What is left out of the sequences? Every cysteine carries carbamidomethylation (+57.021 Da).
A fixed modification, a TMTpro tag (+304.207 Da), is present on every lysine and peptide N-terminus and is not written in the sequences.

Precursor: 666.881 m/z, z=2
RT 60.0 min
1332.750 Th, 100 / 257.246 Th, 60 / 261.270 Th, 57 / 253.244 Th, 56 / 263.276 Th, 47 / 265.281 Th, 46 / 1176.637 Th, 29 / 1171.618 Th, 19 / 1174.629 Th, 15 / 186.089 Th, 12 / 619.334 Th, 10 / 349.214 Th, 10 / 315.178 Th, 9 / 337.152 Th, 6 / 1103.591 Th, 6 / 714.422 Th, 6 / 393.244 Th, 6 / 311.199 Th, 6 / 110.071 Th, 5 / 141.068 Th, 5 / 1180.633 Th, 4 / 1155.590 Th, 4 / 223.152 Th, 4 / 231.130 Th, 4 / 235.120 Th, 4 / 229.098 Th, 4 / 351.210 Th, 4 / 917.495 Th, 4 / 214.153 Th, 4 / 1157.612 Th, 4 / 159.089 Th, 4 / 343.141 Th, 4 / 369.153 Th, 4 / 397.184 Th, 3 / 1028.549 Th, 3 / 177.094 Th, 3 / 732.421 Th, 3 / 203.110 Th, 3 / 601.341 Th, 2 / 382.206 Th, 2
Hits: {"GGAEIGQQIR": "55%"}
Neutral mass: 1331.747 Da
Peak annotations:
- y5, 601.341
- b4, 619.334
- y6, 714.422
- b5, 732.421
- b7, 917.495
- parent, 1332.750

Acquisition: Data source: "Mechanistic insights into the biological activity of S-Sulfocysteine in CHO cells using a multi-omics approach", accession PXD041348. The sample was prepared from Cricetulus griseus. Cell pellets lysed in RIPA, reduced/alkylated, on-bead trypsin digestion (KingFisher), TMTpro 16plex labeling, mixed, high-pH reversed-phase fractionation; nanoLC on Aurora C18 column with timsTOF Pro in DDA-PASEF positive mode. Experimental condition: run type: fraction series; strain: CHO-K1 GS; material: cells; extract: tryptic peptides, high pH reversed-phase fraction; fraction: fraction 2. Digest: trypsin. Instrument: timsTOF Pro.